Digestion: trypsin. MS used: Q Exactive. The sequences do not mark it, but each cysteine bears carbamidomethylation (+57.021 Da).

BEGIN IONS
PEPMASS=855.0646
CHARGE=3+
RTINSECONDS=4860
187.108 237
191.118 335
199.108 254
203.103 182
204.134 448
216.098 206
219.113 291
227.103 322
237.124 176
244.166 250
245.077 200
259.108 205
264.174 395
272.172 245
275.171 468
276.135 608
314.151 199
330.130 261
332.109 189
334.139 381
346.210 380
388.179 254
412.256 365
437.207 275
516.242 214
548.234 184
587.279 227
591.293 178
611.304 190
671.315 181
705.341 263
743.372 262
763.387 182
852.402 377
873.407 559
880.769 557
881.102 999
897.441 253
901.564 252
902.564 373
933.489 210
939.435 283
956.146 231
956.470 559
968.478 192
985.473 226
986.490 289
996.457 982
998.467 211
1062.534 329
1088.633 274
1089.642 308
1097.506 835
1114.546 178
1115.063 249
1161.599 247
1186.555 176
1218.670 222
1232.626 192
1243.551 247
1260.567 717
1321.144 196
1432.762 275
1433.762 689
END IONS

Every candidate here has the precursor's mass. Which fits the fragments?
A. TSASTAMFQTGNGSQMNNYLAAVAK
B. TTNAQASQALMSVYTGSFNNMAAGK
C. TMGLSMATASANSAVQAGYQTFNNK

B; TTNAQASQALMSVYTGSFNNMAAGK. The matched b and y ions number 0 for A, 16 for B and 0 for C.

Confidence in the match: probable
Matched peaks:
204.13,y2
275.17,y3
346.21,y4
591.29,y6
705.34,y7
852.40,y8
939.44,y9
996.46,y10
1097.51,y11
1260.57,y12
203.10,b2
388.18,b4
516.24,b5
587.28,b6
873.41,b9
986.49,b10
187.11,y2-17
1243.55,y12-17
671.32,y13-18(2+)
968.48,b10-18
1186.56,b12-18